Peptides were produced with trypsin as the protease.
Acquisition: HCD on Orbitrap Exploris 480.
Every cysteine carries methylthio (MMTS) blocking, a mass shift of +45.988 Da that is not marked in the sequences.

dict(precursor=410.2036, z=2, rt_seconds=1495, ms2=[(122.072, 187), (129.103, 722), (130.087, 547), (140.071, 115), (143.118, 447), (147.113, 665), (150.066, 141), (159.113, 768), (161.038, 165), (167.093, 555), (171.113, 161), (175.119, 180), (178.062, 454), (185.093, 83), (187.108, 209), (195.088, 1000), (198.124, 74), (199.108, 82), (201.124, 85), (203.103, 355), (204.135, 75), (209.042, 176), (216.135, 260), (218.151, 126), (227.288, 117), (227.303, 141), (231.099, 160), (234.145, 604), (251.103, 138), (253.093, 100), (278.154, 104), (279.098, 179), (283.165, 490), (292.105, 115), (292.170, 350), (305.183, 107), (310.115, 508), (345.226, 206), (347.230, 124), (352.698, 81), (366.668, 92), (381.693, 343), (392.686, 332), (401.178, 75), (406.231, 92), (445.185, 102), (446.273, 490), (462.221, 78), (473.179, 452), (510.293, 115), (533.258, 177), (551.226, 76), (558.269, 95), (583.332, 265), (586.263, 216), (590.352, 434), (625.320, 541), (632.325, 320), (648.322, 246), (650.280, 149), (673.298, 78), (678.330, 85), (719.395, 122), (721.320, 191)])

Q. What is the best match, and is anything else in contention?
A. GHDYLSK
Reliability: 0.99
Alternatives: n/a

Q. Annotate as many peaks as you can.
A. 147.113 [y1], 234.145 [y2], 347.230 [y3], 510.293 [y4], 625.320 [y5], 381.693 [y6^2+], 195.088 [b2], 310.115 [b3], 473.179 [b4], 586.263 [b5], 673.298 [b6], 129.103 [y1-18], 130.087 [y1-17], 216.135 [y2-18], 292.105 [b3-18], 167.093 [a2], 445.185 [a4], 558.269 [a5]

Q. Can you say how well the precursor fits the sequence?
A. From the calculated m/z, 410.2034, an error of +0.5 ppm follows.

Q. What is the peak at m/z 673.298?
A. m/z 673.298: b6, the first 6 residues (GHDYLS), charge 1+.

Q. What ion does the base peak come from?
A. The peak at m/z 195.088 comes from b2, that is, the first 2 residues (GH), charge 1+.

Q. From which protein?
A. Serine/threonine protein phosphatase 2A 55 kDa regulatory subunit B beta isoform (PP2AB2, Q39247), residues 178 to 184; number of other genes with the same peptide: 2.